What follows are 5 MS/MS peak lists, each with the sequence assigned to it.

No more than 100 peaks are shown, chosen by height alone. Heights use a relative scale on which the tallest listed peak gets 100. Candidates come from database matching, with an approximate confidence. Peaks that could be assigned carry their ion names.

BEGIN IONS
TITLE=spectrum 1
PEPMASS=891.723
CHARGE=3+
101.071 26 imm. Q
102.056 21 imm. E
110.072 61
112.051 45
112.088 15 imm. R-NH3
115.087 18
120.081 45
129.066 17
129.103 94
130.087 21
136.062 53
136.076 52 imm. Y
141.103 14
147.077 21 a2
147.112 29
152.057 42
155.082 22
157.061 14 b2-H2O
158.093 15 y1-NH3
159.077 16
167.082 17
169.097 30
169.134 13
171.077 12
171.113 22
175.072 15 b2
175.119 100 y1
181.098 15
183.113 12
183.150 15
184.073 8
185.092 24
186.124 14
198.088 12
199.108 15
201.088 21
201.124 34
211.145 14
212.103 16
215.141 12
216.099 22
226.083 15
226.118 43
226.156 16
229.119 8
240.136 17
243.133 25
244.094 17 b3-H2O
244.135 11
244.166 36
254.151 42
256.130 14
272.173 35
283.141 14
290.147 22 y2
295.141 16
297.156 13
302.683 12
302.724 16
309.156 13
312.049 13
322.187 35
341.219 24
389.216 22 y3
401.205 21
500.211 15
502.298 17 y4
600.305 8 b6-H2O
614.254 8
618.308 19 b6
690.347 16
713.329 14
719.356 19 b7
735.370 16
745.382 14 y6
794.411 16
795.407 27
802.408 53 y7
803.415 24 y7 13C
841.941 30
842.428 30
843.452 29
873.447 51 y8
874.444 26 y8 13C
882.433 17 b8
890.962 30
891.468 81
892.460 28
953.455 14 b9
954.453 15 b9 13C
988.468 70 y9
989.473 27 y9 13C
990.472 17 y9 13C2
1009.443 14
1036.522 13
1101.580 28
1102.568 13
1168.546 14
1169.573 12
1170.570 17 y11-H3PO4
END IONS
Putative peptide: SSSDKLTYAQS(+79.97)GVS(+79.97)IDAGNELVDR as its M+1 isotope
Confidence: 98%
Other contenders: n/a
Protein: Phosphoribosylformylglycinamidine cyclo-ligase (NCU00177, Q7RXB0)

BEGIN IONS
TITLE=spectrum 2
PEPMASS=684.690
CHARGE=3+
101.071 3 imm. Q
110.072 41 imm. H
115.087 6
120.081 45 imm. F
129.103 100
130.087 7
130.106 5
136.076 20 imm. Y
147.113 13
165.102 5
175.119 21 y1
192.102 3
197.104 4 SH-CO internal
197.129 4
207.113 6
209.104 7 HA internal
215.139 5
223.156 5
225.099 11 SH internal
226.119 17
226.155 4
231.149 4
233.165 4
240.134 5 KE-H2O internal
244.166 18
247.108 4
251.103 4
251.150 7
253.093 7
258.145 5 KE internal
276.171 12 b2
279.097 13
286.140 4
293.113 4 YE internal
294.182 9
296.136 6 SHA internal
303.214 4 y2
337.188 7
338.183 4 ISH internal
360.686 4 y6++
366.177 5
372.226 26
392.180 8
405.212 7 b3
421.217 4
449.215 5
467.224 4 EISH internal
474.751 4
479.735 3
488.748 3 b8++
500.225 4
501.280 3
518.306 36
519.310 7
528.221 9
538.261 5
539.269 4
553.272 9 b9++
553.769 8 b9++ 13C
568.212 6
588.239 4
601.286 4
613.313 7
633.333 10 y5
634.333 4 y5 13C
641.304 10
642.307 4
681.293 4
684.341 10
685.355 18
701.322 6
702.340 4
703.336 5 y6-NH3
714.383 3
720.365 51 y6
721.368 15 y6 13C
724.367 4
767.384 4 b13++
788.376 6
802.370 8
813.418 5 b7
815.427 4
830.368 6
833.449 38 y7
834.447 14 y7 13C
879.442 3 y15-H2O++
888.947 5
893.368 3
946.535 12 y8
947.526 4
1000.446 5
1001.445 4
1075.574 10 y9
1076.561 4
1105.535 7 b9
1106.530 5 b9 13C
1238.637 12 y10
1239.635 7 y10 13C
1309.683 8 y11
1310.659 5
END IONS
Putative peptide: FKEISHAYEILSDSQKR as its M+1 isotope
Confidence: 99%
Other contenders: n/a
Protein: DnaJ family protein (NCU07414, Q7S1F9)

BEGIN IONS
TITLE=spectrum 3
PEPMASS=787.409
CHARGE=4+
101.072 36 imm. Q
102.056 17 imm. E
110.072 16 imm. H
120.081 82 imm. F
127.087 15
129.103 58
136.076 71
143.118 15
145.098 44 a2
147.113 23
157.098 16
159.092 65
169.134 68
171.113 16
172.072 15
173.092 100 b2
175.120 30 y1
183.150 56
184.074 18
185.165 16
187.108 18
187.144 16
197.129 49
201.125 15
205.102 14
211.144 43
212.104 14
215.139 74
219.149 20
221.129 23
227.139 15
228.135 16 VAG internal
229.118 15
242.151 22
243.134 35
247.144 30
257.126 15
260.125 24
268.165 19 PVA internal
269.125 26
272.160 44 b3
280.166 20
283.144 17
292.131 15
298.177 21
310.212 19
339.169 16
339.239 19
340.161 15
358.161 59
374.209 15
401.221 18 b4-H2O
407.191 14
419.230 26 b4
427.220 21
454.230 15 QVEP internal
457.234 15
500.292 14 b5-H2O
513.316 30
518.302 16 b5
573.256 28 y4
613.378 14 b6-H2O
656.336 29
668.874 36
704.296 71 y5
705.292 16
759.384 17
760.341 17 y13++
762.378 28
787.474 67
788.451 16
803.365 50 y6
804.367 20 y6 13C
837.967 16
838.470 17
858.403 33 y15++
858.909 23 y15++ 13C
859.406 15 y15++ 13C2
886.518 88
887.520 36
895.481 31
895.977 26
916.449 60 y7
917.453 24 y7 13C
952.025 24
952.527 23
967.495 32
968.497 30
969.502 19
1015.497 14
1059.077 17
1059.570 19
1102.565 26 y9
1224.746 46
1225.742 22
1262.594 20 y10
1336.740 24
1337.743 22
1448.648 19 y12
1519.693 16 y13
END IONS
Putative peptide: TAVFVLTTLQQVEPVAGEC(+57.02)SVLVMC(+57.02)HTR as its M+1 isotope
Confidence: 95%
Other contenders: n/a
Protein: ATP-dependent RNA helicase SUB2 (NCU09076, Q7RW10)

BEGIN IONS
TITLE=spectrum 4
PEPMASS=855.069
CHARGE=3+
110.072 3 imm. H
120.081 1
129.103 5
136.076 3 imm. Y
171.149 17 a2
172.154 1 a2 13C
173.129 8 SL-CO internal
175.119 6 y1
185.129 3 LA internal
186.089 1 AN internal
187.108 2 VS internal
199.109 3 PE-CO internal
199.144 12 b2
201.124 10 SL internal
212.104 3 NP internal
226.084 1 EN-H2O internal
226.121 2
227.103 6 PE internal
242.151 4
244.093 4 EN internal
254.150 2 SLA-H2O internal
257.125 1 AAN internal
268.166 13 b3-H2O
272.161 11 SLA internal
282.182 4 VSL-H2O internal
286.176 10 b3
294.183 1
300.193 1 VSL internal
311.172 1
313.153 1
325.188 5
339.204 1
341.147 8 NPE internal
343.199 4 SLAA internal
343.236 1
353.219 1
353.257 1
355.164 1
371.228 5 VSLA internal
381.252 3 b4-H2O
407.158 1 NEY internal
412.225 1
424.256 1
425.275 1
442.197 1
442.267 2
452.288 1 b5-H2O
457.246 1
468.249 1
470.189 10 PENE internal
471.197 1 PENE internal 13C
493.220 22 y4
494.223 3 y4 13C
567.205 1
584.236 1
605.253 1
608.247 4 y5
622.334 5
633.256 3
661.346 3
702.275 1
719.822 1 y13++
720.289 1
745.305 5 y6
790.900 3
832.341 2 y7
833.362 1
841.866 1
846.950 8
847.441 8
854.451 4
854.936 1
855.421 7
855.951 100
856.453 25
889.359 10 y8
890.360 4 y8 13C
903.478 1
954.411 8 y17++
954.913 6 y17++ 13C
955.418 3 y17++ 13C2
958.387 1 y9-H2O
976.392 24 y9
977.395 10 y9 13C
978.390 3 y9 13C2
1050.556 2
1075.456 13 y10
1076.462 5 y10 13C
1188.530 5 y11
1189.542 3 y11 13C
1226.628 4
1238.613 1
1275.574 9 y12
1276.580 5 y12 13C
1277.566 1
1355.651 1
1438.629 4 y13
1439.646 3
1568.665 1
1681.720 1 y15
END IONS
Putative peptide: VVSLAANPENEYSLVSGSHDGTC(+57.02)R as its M+1 isotope
Confidence: 95%
Other contenders: n/a
Protein: Ribosome biogenesis protein ytm1 (ytm1, Q9C2I5)

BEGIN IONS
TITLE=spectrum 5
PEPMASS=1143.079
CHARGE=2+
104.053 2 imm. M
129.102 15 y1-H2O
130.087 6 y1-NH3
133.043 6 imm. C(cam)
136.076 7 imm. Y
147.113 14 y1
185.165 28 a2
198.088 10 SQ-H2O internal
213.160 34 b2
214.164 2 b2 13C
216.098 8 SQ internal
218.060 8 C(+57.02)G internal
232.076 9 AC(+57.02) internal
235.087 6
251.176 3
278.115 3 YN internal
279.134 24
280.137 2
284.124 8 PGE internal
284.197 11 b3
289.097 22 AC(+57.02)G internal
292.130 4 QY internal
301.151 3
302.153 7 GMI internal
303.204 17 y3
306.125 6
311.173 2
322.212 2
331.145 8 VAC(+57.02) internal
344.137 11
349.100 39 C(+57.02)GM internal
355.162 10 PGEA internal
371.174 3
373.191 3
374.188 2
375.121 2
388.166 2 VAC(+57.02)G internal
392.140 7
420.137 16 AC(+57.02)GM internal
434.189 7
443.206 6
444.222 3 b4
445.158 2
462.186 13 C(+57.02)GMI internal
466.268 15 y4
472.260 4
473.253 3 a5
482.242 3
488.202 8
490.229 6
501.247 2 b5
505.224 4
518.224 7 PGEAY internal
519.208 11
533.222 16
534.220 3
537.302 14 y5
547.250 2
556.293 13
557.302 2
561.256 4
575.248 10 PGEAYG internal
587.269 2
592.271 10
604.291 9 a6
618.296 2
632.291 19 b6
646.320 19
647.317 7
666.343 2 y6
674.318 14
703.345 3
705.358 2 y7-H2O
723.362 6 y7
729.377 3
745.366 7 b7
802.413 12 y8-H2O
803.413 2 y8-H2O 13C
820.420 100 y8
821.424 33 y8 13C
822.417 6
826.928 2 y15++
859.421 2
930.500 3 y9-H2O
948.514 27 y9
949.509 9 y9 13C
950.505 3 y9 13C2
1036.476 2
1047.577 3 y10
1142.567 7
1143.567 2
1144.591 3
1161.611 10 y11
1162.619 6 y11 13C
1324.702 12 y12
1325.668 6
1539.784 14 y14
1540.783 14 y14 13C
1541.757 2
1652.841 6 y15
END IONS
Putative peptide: IVAC(+57.02)GMISQYNVKPGEAYGVK as its M+1 isotope
Confidence: 99%
Other contenders: n/a
Protein: Dehydrogenase FUB6 (mig-4, Q7S2T5)

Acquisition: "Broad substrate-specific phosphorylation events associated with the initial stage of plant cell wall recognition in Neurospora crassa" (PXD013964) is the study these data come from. The sample material stems from Neurospora crassa. Proteins were proteolysed with trypsin. These spectra were measured on Q Exactive.